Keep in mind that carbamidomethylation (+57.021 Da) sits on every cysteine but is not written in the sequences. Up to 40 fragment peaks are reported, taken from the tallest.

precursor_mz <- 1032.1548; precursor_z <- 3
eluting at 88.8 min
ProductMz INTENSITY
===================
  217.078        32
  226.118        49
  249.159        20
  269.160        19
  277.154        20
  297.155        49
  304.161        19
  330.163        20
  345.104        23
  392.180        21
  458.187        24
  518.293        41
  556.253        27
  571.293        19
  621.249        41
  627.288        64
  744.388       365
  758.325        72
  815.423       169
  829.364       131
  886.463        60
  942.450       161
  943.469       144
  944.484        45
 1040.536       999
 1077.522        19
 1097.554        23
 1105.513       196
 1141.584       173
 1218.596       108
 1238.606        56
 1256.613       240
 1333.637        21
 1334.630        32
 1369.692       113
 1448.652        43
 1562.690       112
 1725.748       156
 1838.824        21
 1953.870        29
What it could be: {"DFVGHAMALYLN(deam)DNYLDTPGAAPETIER": "98%"}
Molecular formula: C137H204N34O46S
Monoisotopic mass: 3093.4390 Da
Bonds covered: 18 of 27
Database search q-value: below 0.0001
Observed mass: 3093.443 Da
Fragment matches: 226.118 = internal-PGA; 249.159 = internal-LY-CO; 277.154 = internal-LY; 297.155 = internal-PGAA; 304.161 = y2; 330.163 = internal-LDT; 345.104 = internal-N(deam)DN; 392.180 = internal-YLN(deam); 458.187 = internal-LN(deam)DN; 518.293 = y4; 556.253 = b5; 571.293 = y11 2+; 627.288 = b6; 744.388 = y6; 758.325 = b7; 815.423 = y7; 829.364 = b8; 886.463 = y8; 942.450 = b9; 1040.536 = y10; 1077.522 = a10; 1105.513 = b10; 1141.584 = y11; 1218.596 = b11; 1238.606 = y12-H2O; 1256.613 = y12; 1369.692 = y13; 1448.652 = b13; 1562.690 = b14; 1725.748 = b15; 1838.824 = b16; 1953.870 = b17

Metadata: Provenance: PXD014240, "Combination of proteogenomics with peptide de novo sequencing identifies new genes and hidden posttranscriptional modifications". Derived from Sordaria macrospora. Peptides were produced with trypsin as the protease.